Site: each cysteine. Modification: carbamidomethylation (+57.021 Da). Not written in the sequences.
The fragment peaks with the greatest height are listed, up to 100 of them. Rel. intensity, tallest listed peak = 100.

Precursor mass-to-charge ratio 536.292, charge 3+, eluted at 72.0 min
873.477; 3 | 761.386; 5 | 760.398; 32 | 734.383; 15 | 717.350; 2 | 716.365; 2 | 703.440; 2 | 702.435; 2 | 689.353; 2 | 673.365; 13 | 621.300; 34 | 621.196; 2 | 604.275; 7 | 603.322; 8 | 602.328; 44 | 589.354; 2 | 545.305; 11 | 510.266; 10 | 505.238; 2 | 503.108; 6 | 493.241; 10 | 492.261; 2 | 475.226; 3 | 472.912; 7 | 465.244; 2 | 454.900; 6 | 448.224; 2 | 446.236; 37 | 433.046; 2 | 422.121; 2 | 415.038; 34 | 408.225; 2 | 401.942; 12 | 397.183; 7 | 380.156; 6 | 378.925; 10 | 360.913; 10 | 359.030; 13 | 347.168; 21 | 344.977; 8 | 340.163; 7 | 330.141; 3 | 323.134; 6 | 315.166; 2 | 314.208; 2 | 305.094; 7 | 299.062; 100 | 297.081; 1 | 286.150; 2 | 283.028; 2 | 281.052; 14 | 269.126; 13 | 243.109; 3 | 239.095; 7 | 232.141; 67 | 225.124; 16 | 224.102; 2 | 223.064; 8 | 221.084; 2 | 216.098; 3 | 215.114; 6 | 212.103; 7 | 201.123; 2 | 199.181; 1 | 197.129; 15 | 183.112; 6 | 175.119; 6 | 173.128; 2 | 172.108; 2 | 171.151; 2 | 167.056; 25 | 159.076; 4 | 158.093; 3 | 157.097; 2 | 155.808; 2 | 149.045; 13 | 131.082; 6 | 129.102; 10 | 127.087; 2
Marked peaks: 232.141 [y(2)+]; 602.328 [y(6)+]; 446.236 [y(4)+]; 621.300 [b(6)+]; 760.398 [y(8)+]; 347.168 [y(3)+]; 225.124 [b(2)+]; 734.383 [b(7)+]; 197.129 [a(2)+]; 269.126 [internal-GPN]; 673.365 [y(7)+]; 545.305 [y(5)+]; 493.241 [b(5)+]; 129.102 [internal-GV-CO]; 604.275 [b(6)-NH3+]; 212.103 [internal-PN]; 397.183 [internal-GPNQ]; 340.163 [internal-PNQ]; 175.119 [y(1)+]; 215.114 [y(2)-NH3+]; 131.082 [internal-SA-CO]; 183.112 [internal-LS-H2O]; 159.076 [internal-SA]; 158.093 [y(1)-NH3+]; 873.477 [y(9)+]; 243.109 [internal-NQ]; 216.098 [internal-SAG]; 330.141 [y(3)-NH3+]; 475.226 [b(5)-H2O+]; 173.128 [internal-LS-CO]; 315.166 [internal-SAGV]; 157.097 [internal-GV]; 201.123 [internal-LS]; 314.208 [internal-ILS]; 465.244 [a(5)+]
Match: (pyro)-QLGPNQILSAGVVDGR - almost certain
PTMs: cyclisation to pyroglutamate on the N-terminus; Molecular formula: C69H115N21O23; Explained intensity: 54%; Bond coverage: 12 of 15; Protein: 5-methyltetrahydropteroyltriglutamate--homocysteine S-methyltransferase (SMACR_05345, A0A8S8ZWH3)

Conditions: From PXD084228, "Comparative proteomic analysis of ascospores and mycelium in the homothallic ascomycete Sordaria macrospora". Sample origin: Sordaria macrospora. Sample conditions: genotype: wild type; medium: SWG medium. Proteolysis was carried out with trypsin. Spectra were acquired by HCD fragmentation; the instrument was Q Exactive HF.